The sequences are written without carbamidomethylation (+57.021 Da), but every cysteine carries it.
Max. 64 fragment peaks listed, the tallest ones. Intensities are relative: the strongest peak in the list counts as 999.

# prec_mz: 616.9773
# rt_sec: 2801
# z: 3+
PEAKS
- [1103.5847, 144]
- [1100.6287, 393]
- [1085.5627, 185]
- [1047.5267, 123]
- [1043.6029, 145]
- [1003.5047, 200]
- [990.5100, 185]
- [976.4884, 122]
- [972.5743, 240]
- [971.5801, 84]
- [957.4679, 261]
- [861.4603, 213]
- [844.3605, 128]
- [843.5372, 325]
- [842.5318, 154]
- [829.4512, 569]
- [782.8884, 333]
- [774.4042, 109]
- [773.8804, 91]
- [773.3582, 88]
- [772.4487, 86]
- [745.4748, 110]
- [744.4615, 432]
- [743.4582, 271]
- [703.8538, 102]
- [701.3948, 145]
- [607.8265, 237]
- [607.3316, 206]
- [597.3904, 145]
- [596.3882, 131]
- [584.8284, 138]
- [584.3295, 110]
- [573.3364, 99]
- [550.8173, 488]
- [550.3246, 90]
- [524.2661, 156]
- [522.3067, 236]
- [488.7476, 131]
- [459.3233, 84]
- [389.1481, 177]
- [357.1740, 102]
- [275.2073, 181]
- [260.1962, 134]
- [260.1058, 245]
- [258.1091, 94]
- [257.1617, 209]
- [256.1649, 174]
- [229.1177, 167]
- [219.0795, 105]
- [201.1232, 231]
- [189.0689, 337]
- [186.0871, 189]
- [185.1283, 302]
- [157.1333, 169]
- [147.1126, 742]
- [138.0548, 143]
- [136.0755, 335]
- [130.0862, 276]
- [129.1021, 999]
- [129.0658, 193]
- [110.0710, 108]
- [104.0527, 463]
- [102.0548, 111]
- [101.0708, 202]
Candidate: GAGVGTSTDLETDDGKVVK
Probability correct: 0.90
Calculated monoisotopic mass: 1847.9113 Da; Precursor mass error: -0.6 ppm; Share of listed intensity explained: 27%; Bond coverage: 8 of 18; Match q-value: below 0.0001; Source protein: BACON domain-containing protein (DWX27_11310, A0AAQ0LSH2); Order not fixed by the main ion series: G1-A2, G5-T6, S7-D9, T12-V18
Interpreted peaks: [(147.1126, "y1"), (861.4603, "y8"), (990.5100, "y9"), (1103.5847, "y10"), (703.8538, "y13²⁺"), (782.8884, "y15²⁺"), (129.0658, "b2"), (186.0871, "b3"), (129.1021, "y1-H2O"), (130.0862, "y1-NH3"), (773.8804, "y15-H2O²⁺"), (101.0708, "a2"), (102.0548, "imm(E)")]
Further peaks fit a co-eluting peptide: LAAM(+15.99)GAQNAQLK (2+), giving b2 185.1283, b3 256.1649, y2 260.1962, y5 573.3364, y6 701.3948, b8 773.3582, y8 829.4512, y9 976.4884, y10 1047.5267

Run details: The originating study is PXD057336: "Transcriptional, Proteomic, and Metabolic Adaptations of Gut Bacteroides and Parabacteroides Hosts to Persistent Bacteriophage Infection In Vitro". Digest: trypsin. Measured on Orbitrap Exploris 480 (HCD).